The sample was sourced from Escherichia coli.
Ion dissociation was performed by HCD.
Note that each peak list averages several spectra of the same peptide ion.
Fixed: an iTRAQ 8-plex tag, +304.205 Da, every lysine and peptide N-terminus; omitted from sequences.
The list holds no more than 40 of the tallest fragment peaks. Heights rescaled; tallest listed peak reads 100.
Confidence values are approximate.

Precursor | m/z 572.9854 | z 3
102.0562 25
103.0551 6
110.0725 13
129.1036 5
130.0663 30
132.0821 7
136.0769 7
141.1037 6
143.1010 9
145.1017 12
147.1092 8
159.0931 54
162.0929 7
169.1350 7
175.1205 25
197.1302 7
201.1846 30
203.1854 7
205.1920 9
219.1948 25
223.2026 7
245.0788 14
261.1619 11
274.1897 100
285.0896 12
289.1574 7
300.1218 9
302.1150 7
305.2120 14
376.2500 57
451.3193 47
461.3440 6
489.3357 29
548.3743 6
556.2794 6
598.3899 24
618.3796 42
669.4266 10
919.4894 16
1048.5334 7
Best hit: AIEWDEAFK [99%]
Modified residues: only the fixed ones; Formula: C66[13C]14H121N17[15N]2O22; Intensity explained: 48%; Species: Escherichia coli; Stretches of unproven order: W4-D5
Fragment annotation:
102.06	imm E
159.09	imm W
245.08	internal-DE
302.12	internal-WD
305.21	intact tag
376.25	b1
451.32	y1
461.34	a2
489.34	b2
598.39	y2
618.38	b3
669.43	y3
919.49	b5
1048.53	b6